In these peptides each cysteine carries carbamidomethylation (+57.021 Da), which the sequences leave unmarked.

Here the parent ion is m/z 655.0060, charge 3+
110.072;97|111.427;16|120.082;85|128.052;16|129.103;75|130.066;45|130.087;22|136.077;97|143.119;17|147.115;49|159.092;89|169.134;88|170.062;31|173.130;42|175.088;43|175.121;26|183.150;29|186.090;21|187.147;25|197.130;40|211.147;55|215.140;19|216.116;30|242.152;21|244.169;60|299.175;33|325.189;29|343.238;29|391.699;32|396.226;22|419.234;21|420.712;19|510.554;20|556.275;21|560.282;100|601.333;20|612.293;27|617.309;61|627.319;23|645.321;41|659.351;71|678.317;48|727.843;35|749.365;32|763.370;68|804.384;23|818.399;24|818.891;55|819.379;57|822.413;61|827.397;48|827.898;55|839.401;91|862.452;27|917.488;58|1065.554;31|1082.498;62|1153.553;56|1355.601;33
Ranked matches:
  IPVQAVW[+15.9949]AGWGHASENPK, probability 0.90
Chemical formula: C90H131N25O25
Precursor error: +10.9 ppm
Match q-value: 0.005
Ion assignments:
imm(H) 110.072
y1-H2O 129.103
y1-NH3 130.087
y1 147.115
imm(W) 159.092
int(PV-CO) 169.134
a2 183.150
int(PV) 197.130
b2 211.147
y2 244.169
int(VQA) 299.175
int(PVQ) 325.189
y7++ 391.699
int(PVQA) 396.226
y5-H2O 556.275
y17+++ 617.309
y6-H2O 627.319
y6 645.321
y12++ 678.317
y13++ 727.843
y14++ 763.370
y15-H2O++ 818.399
y15-NH3++ 818.891
y15++ 827.397
y15++ isotope 827.898
y8 839.401
y10 1082.498
y11 1153.553
y12 1355.601

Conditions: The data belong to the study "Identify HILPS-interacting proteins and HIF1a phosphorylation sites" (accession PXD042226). Origin (species): Homo sapiens. The sample: material: RNA pull-down eluate; treatment: bait: biotinylated sense HILPS RNA. The proteins had been digested by trypsin. Instrument and fragmentation method: Q Exactive, HCD.